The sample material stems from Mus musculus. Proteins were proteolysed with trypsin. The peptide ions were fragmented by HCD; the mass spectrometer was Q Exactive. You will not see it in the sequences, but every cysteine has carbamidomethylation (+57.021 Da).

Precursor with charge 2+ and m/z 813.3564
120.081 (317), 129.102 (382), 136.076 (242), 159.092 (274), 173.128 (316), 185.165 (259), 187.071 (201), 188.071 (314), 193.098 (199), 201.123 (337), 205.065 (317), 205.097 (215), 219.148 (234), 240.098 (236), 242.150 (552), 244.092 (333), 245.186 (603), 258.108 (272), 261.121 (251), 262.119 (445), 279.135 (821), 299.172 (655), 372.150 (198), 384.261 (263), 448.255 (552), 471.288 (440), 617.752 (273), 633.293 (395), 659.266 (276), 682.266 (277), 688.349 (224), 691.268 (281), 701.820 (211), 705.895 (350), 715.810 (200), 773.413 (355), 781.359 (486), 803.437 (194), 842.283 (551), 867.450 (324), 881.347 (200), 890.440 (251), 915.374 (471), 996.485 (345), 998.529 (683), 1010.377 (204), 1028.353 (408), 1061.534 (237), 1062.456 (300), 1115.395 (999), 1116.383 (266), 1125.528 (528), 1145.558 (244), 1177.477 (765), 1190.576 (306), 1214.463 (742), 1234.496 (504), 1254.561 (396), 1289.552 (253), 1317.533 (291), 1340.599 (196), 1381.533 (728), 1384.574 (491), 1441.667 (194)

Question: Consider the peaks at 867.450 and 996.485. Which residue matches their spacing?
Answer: A gap of 129.035 fits glutamate (E), residue mass 129.043.

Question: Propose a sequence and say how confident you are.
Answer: GGEQEEERFDGM(ox)LL
Confidence in the match: firm, 99%

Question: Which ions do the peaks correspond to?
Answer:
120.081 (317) [immonium F], 129.102 (382) [?], 136.076 (242) [?], 159.092 (274) [?], 173.128 (316) [?], 185.165 (259) [?], 187.071 (201) [?], 188.071 (314) [?], 193.098 (199) [?], 201.123 (337) [?], 205.065 (317) [?], 205.097 (215) [?], 219.148 (234) [?], 240.098 (236) [?], 242.150 (552) [?], 244.092 (333) [b3], 245.186 (603) [y2], 258.108 (272) [?], 261.121 (251) [?], 262.119 (445) [?], 279.135 (821) [?], 299.172 (655) [?], 372.150 (198) [b4], 384.261 (263) [?], 448.255 (552) [?], 471.288 (440) [?], 617.752 (273) [b11^2+], 633.293 (395) [?], 659.266 (276) [?], 682.266 (277) [b12-H2O^2+], 688.349 (224) [?], 691.268 (281) [b12^2+], 701.820 (211) [?], 705.895 (350) [?], 715.810 (200) [?], 773.413 (355) [?], 781.359 (486) [p-CH4SO^2+], 803.437 (194) [y7-CH4SO], 842.283 (551) [?], 867.450 (324) [y7], 881.347 (200) [?], 890.440 (251) [?], 915.374 (471) [b8], 996.485 (345) [y8], 998.529 (683) [?], 1010.377 (204) [?], 1028.353 (408) [?], 1061.534 (237) [?], 1062.456 (300) [b9], 1115.395 (999) [?], 1116.383 (266) [?], 1125.528 (528) [y9], 1145.558 (244) [?], 1177.477 (765) [b10], 1190.576 (306) [y10-CH4SO], 1214.463 (742) [?], 1234.496 (504) [b11], 1254.561 (396) [y10], 1289.552 (253) [?], 1317.533 (291) [b12-CH4SO], 1340.599 (196) [?], 1381.533 (728) [b12], 1384.574 (491) [?], 1441.667 (194) [?]

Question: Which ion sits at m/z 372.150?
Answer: The annotation at m/z 372.150 is b4, which stands for the first 4 residues (GGEQ), charge 1+.

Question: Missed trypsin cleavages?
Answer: Yes, 1; the enzyme did not cut after R8.

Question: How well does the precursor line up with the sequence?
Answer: Theory gives m/z 813.3592; the error is then -3.5 ppm.